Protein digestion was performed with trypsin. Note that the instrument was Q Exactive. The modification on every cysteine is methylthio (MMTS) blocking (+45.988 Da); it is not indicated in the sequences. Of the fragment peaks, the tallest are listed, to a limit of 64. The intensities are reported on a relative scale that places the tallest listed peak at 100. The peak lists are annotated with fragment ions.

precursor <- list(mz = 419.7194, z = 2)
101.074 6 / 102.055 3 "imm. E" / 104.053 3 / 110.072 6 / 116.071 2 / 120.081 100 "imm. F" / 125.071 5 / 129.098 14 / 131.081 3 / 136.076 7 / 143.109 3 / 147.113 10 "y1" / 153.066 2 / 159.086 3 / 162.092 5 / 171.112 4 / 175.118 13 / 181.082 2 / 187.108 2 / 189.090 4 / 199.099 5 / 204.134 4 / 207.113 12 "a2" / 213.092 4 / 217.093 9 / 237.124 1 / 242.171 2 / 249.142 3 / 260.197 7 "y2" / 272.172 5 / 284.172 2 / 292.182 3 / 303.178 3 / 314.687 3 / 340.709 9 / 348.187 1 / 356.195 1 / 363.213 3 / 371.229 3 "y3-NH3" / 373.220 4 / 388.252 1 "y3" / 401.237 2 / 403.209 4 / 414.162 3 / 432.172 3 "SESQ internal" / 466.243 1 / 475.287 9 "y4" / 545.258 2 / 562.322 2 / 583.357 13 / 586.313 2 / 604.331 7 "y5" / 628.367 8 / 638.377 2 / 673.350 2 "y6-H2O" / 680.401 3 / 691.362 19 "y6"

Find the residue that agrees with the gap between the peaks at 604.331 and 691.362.
Observed difference: 87.031. Matching residue: serine (S). Residue mass: 87.032.

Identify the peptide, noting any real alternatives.
FSESQLK, 0.99

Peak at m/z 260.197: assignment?
What appears at m/z 260.197 is y2, namely the last 2 residues (LK), charge 1+.

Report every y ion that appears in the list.
y1, y2, y3, y4, y5 and y6.

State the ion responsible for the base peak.
The peak at m/z 120.081 is the ion imm. F, which here means the immonium ion of phenylalanine.